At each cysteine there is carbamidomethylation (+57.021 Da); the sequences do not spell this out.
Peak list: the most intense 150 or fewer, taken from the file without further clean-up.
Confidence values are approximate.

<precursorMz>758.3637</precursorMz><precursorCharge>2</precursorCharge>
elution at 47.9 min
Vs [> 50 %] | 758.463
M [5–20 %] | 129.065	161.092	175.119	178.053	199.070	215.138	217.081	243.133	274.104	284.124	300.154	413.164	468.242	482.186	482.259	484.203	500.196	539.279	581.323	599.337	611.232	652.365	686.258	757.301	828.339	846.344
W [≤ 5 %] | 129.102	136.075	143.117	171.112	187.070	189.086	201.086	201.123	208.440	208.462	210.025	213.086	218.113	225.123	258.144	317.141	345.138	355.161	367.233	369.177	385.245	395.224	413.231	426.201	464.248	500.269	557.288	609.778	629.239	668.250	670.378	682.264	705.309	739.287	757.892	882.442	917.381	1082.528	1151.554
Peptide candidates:
1. ELGLSVAPDAESEGAA - firm, 99%
Mods: none
Chemical formula: C63H102N16O27
Monoisotopic mass: 1514.7100 Da
Intensity explained: 34%
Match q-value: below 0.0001
Protein: Large ribosomal subunit protein uL29 (rpmC, A0A9R0NR93)
Stretches of unproven order: E1-L2, L4-S5, P8-E11, S12-E13
Fragment annotation: 161.092: y(2) | 215.138: a(2) | 218.113: y(3) | 225.123: b(2)-H2O | 243.133: b(2) | 258.144: internal GLS | 274.104: internal SEG | 284.124: internal APD | 300.154: b(3) | 345.138: internal SEGA | 355.161: internal APDA | 395.224: b(4)-H2O | 413.164: internal PDAE | 482.259: b(5)-H2O | 500.196: internal PDAES | 500.269: b(5) | 581.323: b(6)-H2O | 599.337: b(6) | 629.239: internal PDAESE | 652.365: b(7)-H2O | 670.378: b(7) | 828.339: y(9)-H2O | 846.344: y(9) | 917.381: y(10) | 1082.528: b(11) | 1151.554: b(12)-H2O

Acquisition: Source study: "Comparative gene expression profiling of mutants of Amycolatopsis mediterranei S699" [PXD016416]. Sampled organism(s): Amycolatopsis mediterranei S699. Sample conditions: material: cells. Digestion of the proteins employed trypsin. Acquired on Q Exactive.